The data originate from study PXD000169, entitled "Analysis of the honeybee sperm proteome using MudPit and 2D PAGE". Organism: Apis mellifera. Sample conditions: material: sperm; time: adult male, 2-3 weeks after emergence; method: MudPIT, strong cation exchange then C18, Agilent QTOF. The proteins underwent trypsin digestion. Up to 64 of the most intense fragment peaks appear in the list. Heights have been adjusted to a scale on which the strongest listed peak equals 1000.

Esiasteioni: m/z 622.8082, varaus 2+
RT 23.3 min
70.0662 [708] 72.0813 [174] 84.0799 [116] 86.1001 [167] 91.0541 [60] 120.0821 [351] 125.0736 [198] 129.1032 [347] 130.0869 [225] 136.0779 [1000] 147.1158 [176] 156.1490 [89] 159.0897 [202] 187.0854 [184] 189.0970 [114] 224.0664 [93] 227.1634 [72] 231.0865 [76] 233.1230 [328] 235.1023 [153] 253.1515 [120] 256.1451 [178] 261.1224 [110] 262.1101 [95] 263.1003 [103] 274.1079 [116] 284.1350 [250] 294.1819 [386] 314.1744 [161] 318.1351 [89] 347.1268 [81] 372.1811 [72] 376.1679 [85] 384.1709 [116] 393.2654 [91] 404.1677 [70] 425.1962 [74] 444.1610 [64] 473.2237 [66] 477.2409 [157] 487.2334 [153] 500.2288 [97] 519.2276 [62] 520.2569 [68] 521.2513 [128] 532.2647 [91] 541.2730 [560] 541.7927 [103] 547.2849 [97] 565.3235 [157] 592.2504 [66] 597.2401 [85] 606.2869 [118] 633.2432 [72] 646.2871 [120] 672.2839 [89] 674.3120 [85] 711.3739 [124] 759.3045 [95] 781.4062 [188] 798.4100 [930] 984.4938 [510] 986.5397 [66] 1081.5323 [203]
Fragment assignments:
147.1158,y1 +K
294.1819,y2 +F
711.3739,y6
798.4100,y7 +S
984.4938,y8 +W
1081.5323,y9 +P
541.2730,y9^2+
261.1224,b2 +YP
129.1032,y1-18
130.0869,y1-17
547.2849,y5-17
781.4062,y7-17
532.2647,y9-18^2+
233.1230,a2
235.1023,internal-SF
256.1451,internal-PW-28
284.1350,internal-PW
70.0662,Imm-P
72.0813,Imm-V
84.0799,Imm-K-17
120.0821,Imm-F
136.0779,Imm-Y
159.0897,Imm-W
Suggested sequence: YPWSFNGVFK
Conf.: 99%
Lower-ranked matches: nothing close
Mods: none; Molecular formula: C63H81N13O14; Calculated monoisotopic mass: 1243.6026 Da; Mass error: -0.6 ppm; Matched intensity: 64%; Cleavages seen: 6 of 9; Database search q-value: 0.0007; Order not shown by the fragments: F5-V8